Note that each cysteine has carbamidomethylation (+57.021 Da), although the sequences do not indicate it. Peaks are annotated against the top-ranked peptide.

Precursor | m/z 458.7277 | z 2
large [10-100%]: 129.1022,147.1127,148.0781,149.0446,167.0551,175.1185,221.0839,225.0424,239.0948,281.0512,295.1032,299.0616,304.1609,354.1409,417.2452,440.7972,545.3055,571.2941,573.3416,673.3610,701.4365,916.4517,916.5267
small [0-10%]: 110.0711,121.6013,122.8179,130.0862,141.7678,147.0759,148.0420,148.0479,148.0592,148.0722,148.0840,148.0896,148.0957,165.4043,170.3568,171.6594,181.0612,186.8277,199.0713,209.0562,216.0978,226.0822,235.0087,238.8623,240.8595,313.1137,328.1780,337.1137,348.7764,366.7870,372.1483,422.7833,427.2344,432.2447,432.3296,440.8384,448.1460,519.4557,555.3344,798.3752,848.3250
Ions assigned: 175.1185 -> y1 +R | 304.1609 -> y2 +E | 417.2452 -> y3 +L | 545.3055 -> y4 +Q | 673.3610 -> y5 +Q | 372.1483 -> b3 +ENQ | 328.1780 -> y5-H2O(2+) | 226.0822 -> b2-H2O | 354.1409 -> b3-H2O | 216.0978 -> a2 | 916.4517 -> p
Shortlist:
1. ENQQLER [strong, 95%]
PTMs: none
Chemical formula: C36H61N13O15
Monoisotopic mass: 915.4410 Da
Matched intensity: 19%
Bonds covered: 5 of 6
Source protein: Protein Daple (CCDC88C, Q9P219)
Position in protein: 729-735
Precursor neutral mass: 915.441 Da
Stretches of unproven order: E1-N2

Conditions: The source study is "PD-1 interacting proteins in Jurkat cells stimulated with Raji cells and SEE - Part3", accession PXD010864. This sample is of Homo sapiens origin. Conditions of this sample: strain: Jurkat T cells with Raji B cells; material: cell lysate; extract: Strep-Tactin affinity purification of PD-1 complexes. The digest was prepared with trypsin. The instrument was Orbitrap Fusion Lumos. Processing: isotope clusters collapsed and converted to charge 1; other peaks left as measured.